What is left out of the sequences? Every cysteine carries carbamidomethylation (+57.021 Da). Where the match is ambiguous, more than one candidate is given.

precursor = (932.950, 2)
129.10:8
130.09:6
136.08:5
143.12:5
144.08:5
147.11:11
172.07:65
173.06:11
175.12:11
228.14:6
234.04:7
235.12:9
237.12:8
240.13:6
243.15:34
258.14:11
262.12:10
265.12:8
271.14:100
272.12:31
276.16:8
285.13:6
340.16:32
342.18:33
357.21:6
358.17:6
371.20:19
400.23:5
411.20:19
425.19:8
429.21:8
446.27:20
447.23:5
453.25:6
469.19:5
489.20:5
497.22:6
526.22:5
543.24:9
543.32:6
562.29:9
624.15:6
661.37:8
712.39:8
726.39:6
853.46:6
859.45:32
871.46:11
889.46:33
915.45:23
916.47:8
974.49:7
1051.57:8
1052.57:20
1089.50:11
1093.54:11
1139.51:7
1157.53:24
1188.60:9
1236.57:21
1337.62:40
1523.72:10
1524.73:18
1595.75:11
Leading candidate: [Carbamyl]-GAVASVTFDDFHKNSAR - near certain, 99%
Elemental formula: C80H121N25O27
Theoretical neutral mass: 1863.8864 Da
Matched intensity: 49%
Bonds covered: 12 of 16
Taxon: Homo sapiens
Stretches of unproven order: G1-A2, H12-K13, N14-A16
Assigned peaks:
| m/z | ion |
|---|---|
| 144.08 | a2 |
| 172.07 | b2 |
| 175.12 | y1 |
| 240.13 | int. VAS-H2O |
| 243.15 | a3 |
| 258.14 | int. VAS |
| 271.14 | b3 |
| 285.13 | int. FH |
| 342.18 | b4 |
| 357.21 | int. VASV |
| 411.20 | b5-H2O |
| 429.21 | b5 |
| 447.23 | y4 |
| 712.39 | y6 |
| 859.45 | y7 |
| 974.49 | y8 |
| 1089.50 | y9 |
| 1236.57 | y10 |
| 1337.62 | y11 |
| 1523.72 | y13 |
| 1524.73 | y13 M+1 |

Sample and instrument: The origin of the sample is Homo sapiens. Recorded for this sample: material: lung tissue; clinical group: adjacent non-tumor lung; method: label-free LC-MS/MS, Q Exactive, basic reversed-phase fractionation; fraction: bRPLC fraction 07. Digest: trypsin. Fragment ions were generated by HCD.